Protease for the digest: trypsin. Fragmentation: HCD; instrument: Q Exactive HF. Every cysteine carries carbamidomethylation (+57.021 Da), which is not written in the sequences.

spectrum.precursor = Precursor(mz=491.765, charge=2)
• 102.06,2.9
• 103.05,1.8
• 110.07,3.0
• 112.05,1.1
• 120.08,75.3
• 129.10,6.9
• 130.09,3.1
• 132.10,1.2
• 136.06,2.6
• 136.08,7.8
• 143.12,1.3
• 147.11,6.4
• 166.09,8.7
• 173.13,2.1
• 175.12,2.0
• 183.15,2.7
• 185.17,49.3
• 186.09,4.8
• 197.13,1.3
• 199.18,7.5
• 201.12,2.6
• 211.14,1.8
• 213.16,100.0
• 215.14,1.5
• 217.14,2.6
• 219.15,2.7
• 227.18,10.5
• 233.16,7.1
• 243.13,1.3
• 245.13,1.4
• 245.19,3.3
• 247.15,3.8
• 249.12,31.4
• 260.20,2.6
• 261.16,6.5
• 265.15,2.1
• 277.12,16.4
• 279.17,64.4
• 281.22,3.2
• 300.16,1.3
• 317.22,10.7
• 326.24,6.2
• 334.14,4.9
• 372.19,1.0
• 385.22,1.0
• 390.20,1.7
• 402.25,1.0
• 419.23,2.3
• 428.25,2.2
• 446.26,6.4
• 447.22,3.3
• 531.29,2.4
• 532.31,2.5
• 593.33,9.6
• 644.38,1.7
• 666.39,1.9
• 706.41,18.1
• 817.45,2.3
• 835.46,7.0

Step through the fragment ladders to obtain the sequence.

The precursor at m/z 491.765, charge 2+, has a neutral mass of 981.515 Da.

From the C-terminus, the y series, with water plus one proton (19.018) as its origin:
y1 147.11: +128.09 = K
y2 260.20: +113.09 = L/I
y3 317.22: +57.02 = G
y4 446.26: +129.04 = E
y5 593.33: +147.07 = F
y6 706.41: +113.08 = L/I
y7 835.46: +129.05 = E
Mass difference, last y ion to MH+: 147.06 = F

The b series is read from the N-terminus and starts from a proton (1.007):
b2 277.12: +276.11 = a mass that would fit E + F
b3 390.20: +113.08 = L/I

The peptide assignment is FELFEGLK, for which the calculated mass is 981.517 Da. Note that the steps do not separate L from I.

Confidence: high
Fragment matches: y1 (147.11); y2 (260.20); y3 (317.22); y4 (446.26); y5 (593.33); y6 (706.41); y7 (835.46); b2 (277.12); b3 (390.20); y1-H2O (129.10); y1-NH3 (130.09); y4-H2O (428.25); y7-H2O (817.45); b3-H2O (372.19); a2 (249.12); internal EGL (300.16); internal FEG (334.14); imm. E (102.06); imm. F (120.08)